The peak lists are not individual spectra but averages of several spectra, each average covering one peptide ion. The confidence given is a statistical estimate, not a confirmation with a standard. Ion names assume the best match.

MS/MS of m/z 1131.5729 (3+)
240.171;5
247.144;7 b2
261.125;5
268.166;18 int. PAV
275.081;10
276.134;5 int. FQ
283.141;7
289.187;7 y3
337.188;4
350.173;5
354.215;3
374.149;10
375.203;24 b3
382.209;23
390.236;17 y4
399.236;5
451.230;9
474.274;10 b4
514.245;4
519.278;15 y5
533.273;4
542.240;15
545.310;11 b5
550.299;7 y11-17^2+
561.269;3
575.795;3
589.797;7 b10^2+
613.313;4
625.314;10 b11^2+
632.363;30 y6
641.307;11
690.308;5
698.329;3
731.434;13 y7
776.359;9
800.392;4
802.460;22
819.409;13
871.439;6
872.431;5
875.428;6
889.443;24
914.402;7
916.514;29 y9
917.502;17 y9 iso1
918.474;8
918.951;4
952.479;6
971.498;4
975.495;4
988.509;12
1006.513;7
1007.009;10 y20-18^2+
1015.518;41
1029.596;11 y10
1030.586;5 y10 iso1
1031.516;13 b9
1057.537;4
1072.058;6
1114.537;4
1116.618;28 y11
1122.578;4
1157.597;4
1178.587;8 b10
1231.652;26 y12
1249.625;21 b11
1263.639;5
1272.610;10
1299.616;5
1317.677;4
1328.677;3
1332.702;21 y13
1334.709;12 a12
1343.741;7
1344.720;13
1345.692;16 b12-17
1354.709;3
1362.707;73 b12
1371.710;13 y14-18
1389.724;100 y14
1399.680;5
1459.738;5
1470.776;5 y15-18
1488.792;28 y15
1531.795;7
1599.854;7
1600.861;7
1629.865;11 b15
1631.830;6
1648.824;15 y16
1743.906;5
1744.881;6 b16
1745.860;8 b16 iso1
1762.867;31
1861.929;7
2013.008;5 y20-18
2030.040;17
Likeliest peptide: VFQVAKEN(+0.98)NFALPAVN(+0.98)C(+57.02)VGTDSINAVLETAAK [0.80]; VFQVAKENN(+0.98)FALPAVN(+0.98)C(+57.02)VGTDSINAVLETAAK [0.20]
The doubt is over which residue is modified.
Source protein: Fructose-bisphosphate aldolase class 2 (fbaA, P0AB71) | Location: 21-52 | Organism: Escherichia coli

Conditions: Sample: Escherichia coli. Fragmentation mode: HCD.